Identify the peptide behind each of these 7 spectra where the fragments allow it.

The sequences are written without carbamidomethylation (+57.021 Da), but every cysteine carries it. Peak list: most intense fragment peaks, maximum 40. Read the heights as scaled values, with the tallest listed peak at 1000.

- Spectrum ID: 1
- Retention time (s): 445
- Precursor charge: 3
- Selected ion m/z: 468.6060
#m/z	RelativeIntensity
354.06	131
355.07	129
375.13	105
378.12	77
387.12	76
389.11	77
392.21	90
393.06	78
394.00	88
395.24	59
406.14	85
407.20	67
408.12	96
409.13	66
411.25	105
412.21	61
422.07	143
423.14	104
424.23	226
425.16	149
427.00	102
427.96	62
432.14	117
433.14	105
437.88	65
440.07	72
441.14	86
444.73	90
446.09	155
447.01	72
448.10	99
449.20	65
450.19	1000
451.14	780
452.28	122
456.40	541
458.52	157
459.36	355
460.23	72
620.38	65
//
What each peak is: 389.11 y3; 392.21 b8^2+; 446.09 y4; 620.38 y6
Proposed peptide: GKQVSVALSSGTIR via the M+1 peak
Estimated probability: 0.30
Other candidates: anything else - 0.70
Precursor neutral mass: 1402.796 Da (M+1 peak)

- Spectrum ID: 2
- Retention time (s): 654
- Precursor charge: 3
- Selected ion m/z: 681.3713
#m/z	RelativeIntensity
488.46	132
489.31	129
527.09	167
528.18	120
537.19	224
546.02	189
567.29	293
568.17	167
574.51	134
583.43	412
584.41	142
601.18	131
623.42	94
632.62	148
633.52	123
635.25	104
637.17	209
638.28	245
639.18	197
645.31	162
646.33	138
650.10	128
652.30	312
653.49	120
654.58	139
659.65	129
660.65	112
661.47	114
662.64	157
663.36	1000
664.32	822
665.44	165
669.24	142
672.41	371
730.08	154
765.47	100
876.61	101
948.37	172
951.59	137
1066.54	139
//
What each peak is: 488.46 b10^2+; 546.02 b11^2+; 574.51 b12^2+ or y10-H2O^2+; 583.43 b6 or y10^2+; 652.30 y5; 653.49 y5 M+1; 663.36 b7-NH3; 672.41 y12-H2O^2+; 730.08 y13^2+; 765.47 y6; 876.61 b9; 948.37 b18^2+; 951.59 y8; 1066.54 y9
Proposed peptide: VGLKGQPPVVDGELYNEVK via the M+1 peak
Estimated probability: 0.99
Formula: C92H149N23O29
Intensity explained: 43%
Protein match: Nuclear migration protein nudC (Nudc, O35685)
Position in protein: 210-228
Precursor neutral mass: 2041.092 Da (M+1 peak)

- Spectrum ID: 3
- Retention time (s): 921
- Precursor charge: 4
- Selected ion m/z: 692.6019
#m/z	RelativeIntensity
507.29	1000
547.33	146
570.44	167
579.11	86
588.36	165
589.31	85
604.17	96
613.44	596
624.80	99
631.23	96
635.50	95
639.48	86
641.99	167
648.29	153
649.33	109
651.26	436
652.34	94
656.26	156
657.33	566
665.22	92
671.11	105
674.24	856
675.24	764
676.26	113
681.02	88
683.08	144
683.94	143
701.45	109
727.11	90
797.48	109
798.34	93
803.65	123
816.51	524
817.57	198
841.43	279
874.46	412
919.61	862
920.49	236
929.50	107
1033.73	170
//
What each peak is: 570.44 y5-H2O or b15^3+; 588.36 y5; 589.31 y5 M+1; 613.44 y15^3+ or b16^3+; 651.26 b17^3+; 701.45 y6; 797.48 b14^2+; 816.51 y7; 817.57 y7 M+1; 874.46 b23^3+; 919.61 y15^2+ or b16^2+; 929.50 y8 or b9; 1033.73 b18^2+
Proposed peptide: TM[+15.9949]SAALKIPHFGYCDEIDLTQLVK via the M+1 peak
Estimated probability: 0.90
Other candidates: TMSAALKIPH[+15.9949]FGYCDEIDLTQLVK via the M+1 peak - 0.05
The fragments leave the site open.
Formula: C123H196N30O38S2
Intensity explained: 39%
Protein match: Lipoamide acyltransferase component of branched-chain alpha-keto acid dehydrogenase complex, mitochondrial (Dbt, P53395)
Position in protein: 266-289
Precursor neutral mass: 2766.378 Da (M+1 peak)

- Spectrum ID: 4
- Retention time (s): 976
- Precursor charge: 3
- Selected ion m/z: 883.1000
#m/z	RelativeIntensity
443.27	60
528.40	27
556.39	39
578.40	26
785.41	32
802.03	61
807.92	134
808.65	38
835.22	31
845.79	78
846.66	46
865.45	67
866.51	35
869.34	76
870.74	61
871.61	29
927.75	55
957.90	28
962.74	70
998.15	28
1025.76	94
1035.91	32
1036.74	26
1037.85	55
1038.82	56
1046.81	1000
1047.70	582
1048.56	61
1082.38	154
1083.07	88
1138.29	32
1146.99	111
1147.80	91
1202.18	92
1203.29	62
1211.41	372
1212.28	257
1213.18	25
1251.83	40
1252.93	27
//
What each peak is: 556.39 b5; 807.92 y22^3+; 835.22 y14^2+; 865.45 y7; 866.51 y7 M+1; 870.74 y15^2+; 962.74 y17^2+; 998.15 y18^2+; 1046.81 y19^2+; 1082.38 y20^2+; 1146.99 y21^2+; 1211.41 y22^2+
Proposed peptide: IIEEAPAAIATPAVFEHMEQCAVK with a sodium ion in place of a proton (+21.982 Da) (unlocalised)
Estimated probability: 0.40
Other candidates: anything else - 0.60
Precursor neutral mass: 2646.278 Da

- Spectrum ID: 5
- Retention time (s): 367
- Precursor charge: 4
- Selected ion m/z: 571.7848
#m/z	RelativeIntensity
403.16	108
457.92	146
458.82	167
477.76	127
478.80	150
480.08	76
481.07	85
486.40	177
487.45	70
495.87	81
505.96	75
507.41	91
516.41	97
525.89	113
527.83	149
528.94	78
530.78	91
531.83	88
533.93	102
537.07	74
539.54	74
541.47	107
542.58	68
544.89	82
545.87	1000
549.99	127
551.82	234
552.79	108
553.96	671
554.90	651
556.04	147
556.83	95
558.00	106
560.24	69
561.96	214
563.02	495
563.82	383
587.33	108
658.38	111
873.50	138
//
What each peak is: -
Proposed peptide: not identified
Precursor neutral mass: 2283.110 Da

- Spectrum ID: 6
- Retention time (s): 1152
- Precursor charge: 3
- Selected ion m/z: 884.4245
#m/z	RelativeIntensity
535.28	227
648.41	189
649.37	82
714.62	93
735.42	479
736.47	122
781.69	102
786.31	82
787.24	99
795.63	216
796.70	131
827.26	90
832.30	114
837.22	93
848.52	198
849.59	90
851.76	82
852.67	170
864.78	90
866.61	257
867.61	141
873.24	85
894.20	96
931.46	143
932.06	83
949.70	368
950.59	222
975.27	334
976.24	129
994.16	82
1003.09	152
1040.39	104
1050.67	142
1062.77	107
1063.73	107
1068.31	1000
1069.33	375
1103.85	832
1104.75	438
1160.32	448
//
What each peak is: 535.28 y4; 648.41 y5; 649.37 y5 M+1; 714.62 y12^2+; 735.42 y6; 736.47 y6 M+1; 795.63 b16^2+; 848.52 y7; 849.59 y7 M+1; 931.46 y16^2+ or y8-H2O; 949.70 y8; 950.59 y8 M+1; 975.27 y17^2+; 1062.77 y9; 1068.31 y19^2+; 1103.85 y20^2+; 1160.32 y21^2+
Proposed peptide: GSGMIAGESSLAYDEVITISLVTCR, carrying a sodium ion in place of a proton (+21.982 Da) at an undetermined site
Estimated probability: 0.90
Protein match: Acetyl-CoA carboxylase 1 (Acaca, Q5SWU9)
Position in protein: 1798-1822
Precursor neutral mass: 2650.252 Da

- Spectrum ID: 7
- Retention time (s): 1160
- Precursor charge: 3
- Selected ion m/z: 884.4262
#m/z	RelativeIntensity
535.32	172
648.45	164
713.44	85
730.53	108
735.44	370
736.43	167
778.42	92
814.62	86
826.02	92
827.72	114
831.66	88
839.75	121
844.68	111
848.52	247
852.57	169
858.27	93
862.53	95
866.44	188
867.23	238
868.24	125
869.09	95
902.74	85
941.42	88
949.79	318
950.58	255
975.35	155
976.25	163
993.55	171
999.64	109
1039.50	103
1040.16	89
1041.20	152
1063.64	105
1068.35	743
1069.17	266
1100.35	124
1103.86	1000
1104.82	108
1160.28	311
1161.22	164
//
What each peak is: 535.32 y4; 648.45 y5; 735.44 y6; 736.43 y6 M+1; 831.66 y14^2+; 848.52 y7; 902.74 b18^2+; 949.79 y8 or b19-H2O^2+; 975.35 y17^2+; 993.55 b20-H2O^2+; 1039.50 y18^2+; 1068.35 y19^2+; 1103.86 y20^2+; 1160.28 y21^2+
Proposed peptide: GSGMIAGESSLAYDEVITISLVTCR plus a sodium ion in place of a proton (+21.982 Da), site not determined
Estimated probability: 0.90
Protein match: Acetyl-CoA carboxylase 1 (Acaca, Q5SWU9)
Position in protein: 1798-1822
Precursor neutral mass: 2650.257 Da

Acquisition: Sample source (organism): Mus musculus. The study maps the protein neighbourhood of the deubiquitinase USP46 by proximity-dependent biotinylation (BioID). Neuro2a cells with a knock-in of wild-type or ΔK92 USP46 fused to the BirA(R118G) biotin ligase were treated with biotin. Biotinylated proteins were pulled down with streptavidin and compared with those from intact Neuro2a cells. Streptavidin pull-down of biotinylated proteins, SDS-PAGE cut into 15 slices per lane, in-gel trypsin digestion; nanoLC C18 with LTQ-Orbitrap Velos Pro, top-12 data-dependent ion-trap CID, Mascot search. Protease: trypsin. Fragment m/z values are accurate only to about 0.5.